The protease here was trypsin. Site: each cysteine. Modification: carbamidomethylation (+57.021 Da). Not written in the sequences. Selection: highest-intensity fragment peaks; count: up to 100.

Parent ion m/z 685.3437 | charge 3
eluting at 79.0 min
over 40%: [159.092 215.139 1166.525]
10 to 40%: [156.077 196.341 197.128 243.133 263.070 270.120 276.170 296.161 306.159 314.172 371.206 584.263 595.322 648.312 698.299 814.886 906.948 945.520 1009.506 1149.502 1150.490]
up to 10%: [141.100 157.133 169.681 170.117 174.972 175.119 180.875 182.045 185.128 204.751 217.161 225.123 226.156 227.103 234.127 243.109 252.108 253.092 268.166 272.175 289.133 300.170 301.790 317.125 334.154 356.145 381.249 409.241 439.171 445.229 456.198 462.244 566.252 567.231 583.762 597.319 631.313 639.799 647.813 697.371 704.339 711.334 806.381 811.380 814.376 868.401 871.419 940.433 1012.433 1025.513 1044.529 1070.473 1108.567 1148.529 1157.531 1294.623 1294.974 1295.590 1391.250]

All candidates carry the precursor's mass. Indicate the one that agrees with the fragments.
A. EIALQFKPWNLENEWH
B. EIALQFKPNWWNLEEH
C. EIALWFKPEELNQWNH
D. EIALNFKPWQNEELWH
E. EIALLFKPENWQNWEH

Which one? C, EIALWFKPEELNQWNH.

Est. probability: 99%
Explained peaks: 156.077 [y1]; 157.133 [internal IA-CO]; 159.092 [W immonium]; 185.128 [internal IA]; 215.139 [a2]; 225.123 [b2-H2O]; 226.156 [internal KP]; 227.103 [internal PE]; 243.109 [internal NQ]; 243.133 [b2]; 252.108 [y2-H2O]; 253.092 [y2-NH3]; 270.120 [y2]; 272.175 [internal LW-CO]; 276.170 [internal FK]; 296.161 [b3-H2O]; 300.170 [internal LW]; 306.159 [internal WF-CO]; 314.172 [b3]; 334.154 [internal WF]; 356.145 [internal PEE]; 371.206 [internal ALW]; 409.241 [b4-H2O]; 439.171 [y3-NH3]; 456.198 [y3]; 567.231 [y4-NH3]; 583.762 [y9++]; 584.263 [y4]; 595.322 [b5-H2O]; 647.813 [y10++]; 698.299 [y5]; 711.334 [internal PEELNQ]; 811.380 [y6]; 814.376 [y12++]; 940.433 [y7]; 1148.529 [y9-H2O]; 1149.502 [y9-NH3]; 1166.525 [y9]; 1294.623 [y10]